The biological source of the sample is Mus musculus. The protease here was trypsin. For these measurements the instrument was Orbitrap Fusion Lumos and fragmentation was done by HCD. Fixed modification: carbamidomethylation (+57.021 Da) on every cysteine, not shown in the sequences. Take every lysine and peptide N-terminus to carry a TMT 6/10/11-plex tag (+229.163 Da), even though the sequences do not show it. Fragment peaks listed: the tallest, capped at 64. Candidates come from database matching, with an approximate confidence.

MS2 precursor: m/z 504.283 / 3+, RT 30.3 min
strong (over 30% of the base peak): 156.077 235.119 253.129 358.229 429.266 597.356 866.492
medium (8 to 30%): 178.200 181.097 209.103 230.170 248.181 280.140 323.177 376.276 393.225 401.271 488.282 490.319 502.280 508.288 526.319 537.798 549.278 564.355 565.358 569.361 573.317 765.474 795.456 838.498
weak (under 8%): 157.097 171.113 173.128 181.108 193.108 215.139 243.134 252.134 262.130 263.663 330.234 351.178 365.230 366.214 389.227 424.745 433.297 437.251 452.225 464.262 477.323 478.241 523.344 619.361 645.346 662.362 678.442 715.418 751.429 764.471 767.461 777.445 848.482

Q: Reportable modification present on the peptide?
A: No, none.

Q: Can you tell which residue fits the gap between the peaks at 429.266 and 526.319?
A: The spacing of 97.053 matches proline (P), whose residue mass is 97.053.

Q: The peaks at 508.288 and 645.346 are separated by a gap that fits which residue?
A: A difference of 137.058 is observed; it matches histidine (H), residue mass 137.059.

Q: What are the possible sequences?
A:
#1 QAPAPTAHAALPH [99%]

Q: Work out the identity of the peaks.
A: 156.08 (y1), 181.11 (int AH-CO), 209.10 (int AH), 230.17 (intact tag), 235.12 (y2-H2O), 253.13 (y2), 280.14 (int AHA), 323.18 (y6++), 330.23 (a1), 351.18 (int AHAA), 358.23 (b1), 366.21 (y3), 393.23 (int HAAL), 401.27 (a2), 429.27 (b2), 437.25 (y4), 478.24 (int PTAHA), 502.28 (b8++), 508.29 (y5), 526.32 (b3), 537.80 (b9++), 549.28 (int PTAHAA), 569.36 (a4), 573.32 (b10++), 597.36 (b4), 645.35 (y6), 767.46 (a6), 777.45 (b6-H2O), 795.46 (b6), 838.50 (a7), 848.48 (b7-H2O), 866.49 (b7)

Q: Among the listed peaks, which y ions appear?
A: y1, y2, y3, y4, y5 and y6.

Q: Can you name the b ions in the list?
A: b1, b2, b3, b4, b6, b7, b8, b9 and b10.

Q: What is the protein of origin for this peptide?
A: Fatty acid synthase (Fasn, P19096), residues 410 to 422.

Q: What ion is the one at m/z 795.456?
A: m/z 795.456 is identified as b6, representing the first 6 residues (QAPAPT), charge 1+.